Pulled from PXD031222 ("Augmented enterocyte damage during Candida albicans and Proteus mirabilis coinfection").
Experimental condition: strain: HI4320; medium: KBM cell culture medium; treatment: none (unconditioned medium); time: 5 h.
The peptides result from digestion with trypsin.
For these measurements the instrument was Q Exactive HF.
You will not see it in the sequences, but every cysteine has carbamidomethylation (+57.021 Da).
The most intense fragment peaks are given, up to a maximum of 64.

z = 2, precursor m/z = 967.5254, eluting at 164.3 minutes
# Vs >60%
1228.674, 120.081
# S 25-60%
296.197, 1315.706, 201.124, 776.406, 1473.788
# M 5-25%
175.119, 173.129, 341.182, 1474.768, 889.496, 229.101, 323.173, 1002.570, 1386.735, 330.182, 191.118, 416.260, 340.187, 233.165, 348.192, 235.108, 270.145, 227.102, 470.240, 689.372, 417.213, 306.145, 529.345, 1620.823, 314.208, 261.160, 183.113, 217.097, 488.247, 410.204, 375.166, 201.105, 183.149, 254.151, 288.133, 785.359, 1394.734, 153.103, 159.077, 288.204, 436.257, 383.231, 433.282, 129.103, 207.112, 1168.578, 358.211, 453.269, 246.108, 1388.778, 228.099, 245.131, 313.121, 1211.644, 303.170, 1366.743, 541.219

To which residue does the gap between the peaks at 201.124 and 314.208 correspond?
The gap is 113.084, which matches leucine or isoleucine (L/I), residue mass 113.084.

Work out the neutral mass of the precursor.
Neutral mass = 2 × (m/z − 1.00728) = 1933.036 Da.

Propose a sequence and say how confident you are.
* LSLFSASPELLSCIQLR, almost certain, 99%

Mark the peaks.
1228.67 y10; 120.08 immonium F; 296.20 b3-H2O; 1315.71 y11; 201.12 b2; 776.41 y6; 1473.79 y13; 175.12 y1; 173.13 a2; 889.50 y7; 1002.57 y8; 1386.74 y12; 330.18 int SLF-H2O; 416.26 y3; 340.19 int PEL; 233.17 int LF-CO; 348.19 int SLF; 235.11 int FS; 227.10 int PE; 689.37 y5; 306.15 int FSA; 529.35 y4; 1620.82 y14; 314.21 b3; 261.16 int LF; 183.11 b2-H2O; 217.10 int FS-H2O; 288.13 int FSA-H2O; 159.08 int SA; 288.20 y2; 207.11 int FS-CO; 453.27 int PELL; 246.11 int SAS; 228.10 int SAS-H2O; 1211.64 y10-NH3

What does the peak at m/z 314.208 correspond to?
Identity of m/z 314.208: b3 - the first 3 residues (LSL), charge 1+.

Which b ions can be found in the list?
b2 and b3.

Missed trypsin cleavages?
No missed cleavages.

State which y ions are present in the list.
y1, y2, y3, y4, y5, y6, y7, y8, y10, y11, y12, y13 and y14.